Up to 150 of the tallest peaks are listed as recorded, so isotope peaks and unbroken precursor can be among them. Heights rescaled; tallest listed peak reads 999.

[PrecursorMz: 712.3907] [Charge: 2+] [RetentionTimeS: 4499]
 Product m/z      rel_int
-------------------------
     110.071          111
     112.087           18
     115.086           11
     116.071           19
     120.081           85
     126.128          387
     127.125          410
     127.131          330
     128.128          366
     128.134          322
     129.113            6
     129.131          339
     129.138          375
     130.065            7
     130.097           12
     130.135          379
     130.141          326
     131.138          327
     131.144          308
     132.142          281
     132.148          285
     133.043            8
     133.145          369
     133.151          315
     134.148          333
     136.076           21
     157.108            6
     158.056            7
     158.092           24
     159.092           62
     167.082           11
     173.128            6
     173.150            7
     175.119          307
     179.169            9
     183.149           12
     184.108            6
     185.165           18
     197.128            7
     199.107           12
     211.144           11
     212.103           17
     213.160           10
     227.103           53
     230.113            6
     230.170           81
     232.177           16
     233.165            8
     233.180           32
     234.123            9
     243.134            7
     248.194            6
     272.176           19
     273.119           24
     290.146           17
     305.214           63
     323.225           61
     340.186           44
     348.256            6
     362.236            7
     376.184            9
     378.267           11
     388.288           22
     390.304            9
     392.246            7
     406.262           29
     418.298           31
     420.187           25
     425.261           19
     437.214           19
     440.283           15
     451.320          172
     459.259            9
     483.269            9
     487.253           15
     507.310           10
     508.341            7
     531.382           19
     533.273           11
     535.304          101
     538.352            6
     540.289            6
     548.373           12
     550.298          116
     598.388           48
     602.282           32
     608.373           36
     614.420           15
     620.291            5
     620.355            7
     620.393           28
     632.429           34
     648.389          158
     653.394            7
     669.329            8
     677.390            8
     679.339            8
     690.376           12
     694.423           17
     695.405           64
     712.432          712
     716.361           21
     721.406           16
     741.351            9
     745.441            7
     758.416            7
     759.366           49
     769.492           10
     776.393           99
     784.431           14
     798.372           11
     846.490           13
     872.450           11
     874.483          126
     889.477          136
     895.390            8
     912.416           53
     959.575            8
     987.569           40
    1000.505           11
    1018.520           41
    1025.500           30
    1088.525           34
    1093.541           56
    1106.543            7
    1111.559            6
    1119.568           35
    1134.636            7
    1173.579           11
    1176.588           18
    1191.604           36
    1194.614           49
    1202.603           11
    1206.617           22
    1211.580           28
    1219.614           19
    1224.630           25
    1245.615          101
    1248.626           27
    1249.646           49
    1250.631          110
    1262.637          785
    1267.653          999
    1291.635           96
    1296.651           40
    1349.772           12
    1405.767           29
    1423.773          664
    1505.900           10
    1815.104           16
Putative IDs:
* (tmtpro)-TELPELFDR (99%)
Monoisotopic mass: 1422.7679 Da
Error: -0.8 ppm
Explained intensity: 62%
Cleavages seen: 8 of 8
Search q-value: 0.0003
Organism: Rattus norvegicus
Order not fixed by the main ion series: none
Annotation: 175.119 is y1; 290.146 is y2; 437.214 is y3; 550.298 is y4; 679.339 is y5; 776.393 is y6; 889.477 is y7; 1018.520 is y8; 406.262 is b1; 535.304 is b2; 648.389 is b3; 745.441 is b4; 874.483 is b5; 987.569 is b6; 1134.636 is b7; 157.108 is y1-H2O; 158.092 is y1-NH3; 273.119 is y2-NH3; 420.187 is y3-NH3; 533.273 is y4-NH3; 759.366 is y6-NH3; 872.450 is y7-NH3; 1000.505 is y8-H2O; 378.267 is a1; 507.310 is a2; 620.393 is a3; 846.490 is a5; 959.575 is a6; 1423.773 is prec; 340.186 is int(ELP); 376.184 is int(LFD); 487.253 is int(PELF); 602.282 is int(PELFD); 112.087 is imm R-NH3; 120.081 is imm F; 129.113 is imm R; 305.214 is intact tag; 126.128 is tag reporter; 127.125 is tag reporter; 127.131 is tag reporter; 128.128 is tag reporter; 128.134 is tag reporter; 129.131 is tag reporter; 129.138 is tag reporter; 130.135 is tag reporter; 130.141 is tag reporter; 131.138 is tag reporter; 131.144 is tag reporter; 132.142 is tag reporter; 132.148 is tag reporter; 133.145 is tag reporter; 133.151 is tag reporter; 134.148 is tag reporter

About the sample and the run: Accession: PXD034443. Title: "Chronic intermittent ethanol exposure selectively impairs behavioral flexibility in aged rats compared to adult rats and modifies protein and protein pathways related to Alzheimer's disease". The sample under study is from Rattus norvegicus. Recorded for this sample: material: hippocampus; time: young adult (8 weeks old at start); tmt mix: ethanol gavage and water gavage rats; fraction: 19. Protease for the digest: trypsin. Instrument = Q Exactive HF.